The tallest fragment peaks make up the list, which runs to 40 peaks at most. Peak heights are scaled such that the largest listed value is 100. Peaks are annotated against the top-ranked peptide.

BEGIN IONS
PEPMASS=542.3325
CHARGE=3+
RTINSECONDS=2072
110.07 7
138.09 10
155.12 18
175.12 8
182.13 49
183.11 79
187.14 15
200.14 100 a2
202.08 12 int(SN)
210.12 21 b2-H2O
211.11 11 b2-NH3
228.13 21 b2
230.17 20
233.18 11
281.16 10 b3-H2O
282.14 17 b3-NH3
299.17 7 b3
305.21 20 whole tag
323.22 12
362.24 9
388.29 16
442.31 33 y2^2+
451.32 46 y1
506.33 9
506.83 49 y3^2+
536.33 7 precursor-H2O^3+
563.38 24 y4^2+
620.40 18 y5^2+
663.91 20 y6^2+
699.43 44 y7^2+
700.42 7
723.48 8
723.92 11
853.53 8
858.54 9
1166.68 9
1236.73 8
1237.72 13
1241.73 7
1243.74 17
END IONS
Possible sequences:
* QVASNLEK(+304.21)K(+304.21), probability 99%
PTMs: a TMTpro tag on K8 and a TMTpro tag on K9; Formula: C59[13C]14H127N15[15N]4O21; Theoretical neutral mass: 1623.9805 Da; Protein's organism: Homo sapiens

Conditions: Sample species: Homo sapiens. The peptides come from proteins digested with trypsin. Measured on Orbitrap Exploris 480 (HCD).